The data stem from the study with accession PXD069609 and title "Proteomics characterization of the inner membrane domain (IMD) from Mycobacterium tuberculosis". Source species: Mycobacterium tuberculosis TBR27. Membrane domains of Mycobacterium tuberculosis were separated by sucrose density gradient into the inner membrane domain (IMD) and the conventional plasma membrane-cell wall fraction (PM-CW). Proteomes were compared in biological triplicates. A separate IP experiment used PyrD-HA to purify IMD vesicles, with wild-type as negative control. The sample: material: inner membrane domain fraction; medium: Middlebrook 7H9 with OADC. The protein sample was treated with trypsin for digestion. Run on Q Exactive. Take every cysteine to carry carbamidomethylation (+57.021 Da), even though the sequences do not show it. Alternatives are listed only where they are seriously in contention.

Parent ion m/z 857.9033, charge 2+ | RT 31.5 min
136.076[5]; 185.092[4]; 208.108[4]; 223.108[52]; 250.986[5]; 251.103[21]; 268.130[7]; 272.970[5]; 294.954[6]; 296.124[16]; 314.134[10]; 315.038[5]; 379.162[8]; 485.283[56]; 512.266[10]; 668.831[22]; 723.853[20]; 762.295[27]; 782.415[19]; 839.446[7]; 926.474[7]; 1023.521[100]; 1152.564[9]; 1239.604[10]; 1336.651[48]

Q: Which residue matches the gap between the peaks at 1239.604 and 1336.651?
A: Gap of 97.047 observed, consistent with residue mass 97.053 for proline (P).

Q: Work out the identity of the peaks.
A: y4 = 485.283, y7 = 782.415, y8 = 839.446, y9 = 926.474, y10 = 1023.521, y10 2+ = 512.266, y11 = 1152.564, y12 = 1239.604, y13 = 1336.651, y13 2+ = 668.831, b2 = 251.103, b3 = 379.162, y14-H2O 2+ = 723.853, a2 = 223.108, PS internal = 185.092, PSE-H2O internal = 296.124, PSE internal = 314.134, immonium Y = 136.076

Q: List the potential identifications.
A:
#1 SYQPSEPSGPAEPVNR: almost certain, 99%

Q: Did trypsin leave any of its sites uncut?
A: No, none.